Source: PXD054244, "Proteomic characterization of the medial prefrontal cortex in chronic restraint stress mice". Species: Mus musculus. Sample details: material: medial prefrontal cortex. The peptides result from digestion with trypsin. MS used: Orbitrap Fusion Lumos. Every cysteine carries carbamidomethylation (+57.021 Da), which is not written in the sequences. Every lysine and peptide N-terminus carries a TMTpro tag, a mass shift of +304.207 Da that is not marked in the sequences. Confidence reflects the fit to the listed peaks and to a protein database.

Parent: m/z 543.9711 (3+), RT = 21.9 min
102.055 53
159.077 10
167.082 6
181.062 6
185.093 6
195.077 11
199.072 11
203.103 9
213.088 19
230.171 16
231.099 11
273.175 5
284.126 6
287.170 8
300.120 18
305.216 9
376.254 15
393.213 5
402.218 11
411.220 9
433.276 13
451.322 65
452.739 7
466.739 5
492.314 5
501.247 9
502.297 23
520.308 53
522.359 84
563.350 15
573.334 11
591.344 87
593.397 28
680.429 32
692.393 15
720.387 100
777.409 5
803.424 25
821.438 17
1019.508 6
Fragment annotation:
* 102.055 = E immonium
* 159.077 = int SA
* 203.103 = int ET-CO
* 213.088 = int ET-H2O
* 231.099 = int ET
* 305.216 = intact tag
* 376.254 = b1
* 433.276 = b2
* 451.322 = y1
* 492.314 = a3
* 502.297 = b3-H2O
* 520.308 = b3
* 522.359 = y2
* 563.350 = a4
* 573.334 = b4-H2O
* 591.344 = b4
* 593.397 = y3
* 680.429 = y4
* 692.393 = a5
* 720.387 = b5
* 803.424 = b6-H2O
* 821.438 = b6
* 1019.508 = b8-H2O
Rank 1: AGSAETESAAK [secure]
PTMs: only the fixed ones | Matched intensity: 83% | Taxon: Mus musculus | Residues whose order the peaks leave open: none